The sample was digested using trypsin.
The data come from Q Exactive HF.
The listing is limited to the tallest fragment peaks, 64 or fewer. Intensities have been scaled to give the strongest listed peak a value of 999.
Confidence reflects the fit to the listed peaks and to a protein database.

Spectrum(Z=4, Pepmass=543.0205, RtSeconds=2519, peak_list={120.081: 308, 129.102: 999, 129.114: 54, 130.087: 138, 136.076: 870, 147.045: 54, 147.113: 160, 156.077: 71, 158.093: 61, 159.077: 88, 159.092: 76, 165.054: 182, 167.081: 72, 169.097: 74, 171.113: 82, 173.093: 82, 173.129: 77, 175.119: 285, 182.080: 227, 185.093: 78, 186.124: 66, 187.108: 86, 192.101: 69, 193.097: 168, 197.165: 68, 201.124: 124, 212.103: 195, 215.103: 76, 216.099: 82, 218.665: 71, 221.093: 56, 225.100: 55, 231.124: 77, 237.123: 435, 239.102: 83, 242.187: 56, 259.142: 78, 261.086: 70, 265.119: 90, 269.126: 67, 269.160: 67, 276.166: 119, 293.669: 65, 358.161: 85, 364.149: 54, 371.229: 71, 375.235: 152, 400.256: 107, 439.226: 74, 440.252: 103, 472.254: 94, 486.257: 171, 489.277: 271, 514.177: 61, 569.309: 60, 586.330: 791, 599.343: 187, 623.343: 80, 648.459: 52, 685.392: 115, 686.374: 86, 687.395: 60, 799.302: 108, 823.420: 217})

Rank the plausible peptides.
KLEDLSPSTHNM(ox)DVPNVTR [99%]

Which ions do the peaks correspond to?
y5 (586.33); y1 (175.12); y4 (489.28); b5 (599.34); b4 (486.26); y3 (375.24); y2 (276.17); y6 (685.39); y4-NH3 (472.25); b6 (686.37); internal LED (358.16); y2-NH3 (259.14); b3 (371.23); y5²⁺ (293.67); y1-NH3 (158.09); y5-NH3 (569.31); b2 (242.19); imm R (129.11)